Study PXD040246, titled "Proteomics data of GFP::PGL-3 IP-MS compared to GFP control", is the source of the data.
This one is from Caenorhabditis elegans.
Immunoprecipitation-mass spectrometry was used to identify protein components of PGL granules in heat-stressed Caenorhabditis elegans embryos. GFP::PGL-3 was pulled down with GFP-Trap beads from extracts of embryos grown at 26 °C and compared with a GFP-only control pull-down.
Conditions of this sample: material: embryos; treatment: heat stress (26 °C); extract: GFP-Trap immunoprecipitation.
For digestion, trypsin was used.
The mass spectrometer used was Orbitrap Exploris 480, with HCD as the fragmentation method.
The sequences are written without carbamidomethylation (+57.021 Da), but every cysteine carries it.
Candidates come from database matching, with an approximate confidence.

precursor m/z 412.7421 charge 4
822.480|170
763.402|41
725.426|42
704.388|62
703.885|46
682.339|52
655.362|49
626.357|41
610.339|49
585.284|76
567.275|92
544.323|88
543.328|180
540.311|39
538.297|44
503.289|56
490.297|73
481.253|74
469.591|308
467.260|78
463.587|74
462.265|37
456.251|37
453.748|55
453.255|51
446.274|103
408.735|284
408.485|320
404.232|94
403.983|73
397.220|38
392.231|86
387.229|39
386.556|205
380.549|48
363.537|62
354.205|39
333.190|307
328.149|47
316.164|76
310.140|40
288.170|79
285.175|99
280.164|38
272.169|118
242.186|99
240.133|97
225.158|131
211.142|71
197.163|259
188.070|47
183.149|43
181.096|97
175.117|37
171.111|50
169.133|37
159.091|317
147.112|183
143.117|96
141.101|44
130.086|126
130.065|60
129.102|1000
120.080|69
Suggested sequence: KIPTEKEPVT[Dehydrated]PIWK
Conf.: fairly high, 90%
Competing matches: nothing close
Chemical formula: C79H126N18O20
Share of listed intensity explained: 70%
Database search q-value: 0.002
Order taken from the database: K1-I2, T4-E5, K6-E7
Ions assigned:
822.480|170 y7
763.402|41 ?
725.426|42 y6
704.388|62 y12++ isotope
703.885|46 y12++
682.339|52 internal-PTEKEP
655.362|49 y11++
626.357|41 y5
610.339|49 ?
585.284|76 internal-PTEKE
567.275|92 ?
544.323|88 ?
543.328|180 y4
540.311|39 y9++
538.297|44 ?
503.289|56 b9-NH3++
490.297|73 internal-PVT[Dehydrated]PI
481.253|74 ?
469.591|308 y12+++
467.260|78 y8-H2O++
463.587|74 ?
462.265|37 b8++
456.251|37 ?
453.748|55 b8-NH3++
453.255|51 b8-H2O++
446.274|103 y3
408.735|284 p-NH3++++ isotope
408.485|320 p-NH3++++
404.232|94 ?
403.983|73 ?
397.220|38 internal-PIW
392.231|86 ?
387.229|39 ?
386.556|205 ?
380.549|48 ?
363.537|62 ?
354.205|39 ?
333.190|307 y2
328.149|47 internal-PTE
316.164|76 y2-NH3
310.140|40 internal-PTE-H2O
288.170|79 ?
285.175|99 ?
280.164|38 internal-PVT[Dehydrated]
272.169|118 y4++
242.186|99 b2
240.133|97 ?
225.158|131 b2-NH3
211.142|71 internal-IP
197.163|259 ?
188.070|47 ?
183.149|43 internal-IP-CO
181.096|97 internal-T[Dehydrated]P
175.117|37 ?
171.111|50 ?
169.133|37 ?
159.091|317 W immonium
147.112|183 y1
143.117|96 ?
141.101|44 ?
130.086|126 y1-NH3
130.065|60 ?
129.102|1000 y1-H2O
120.080|69 ?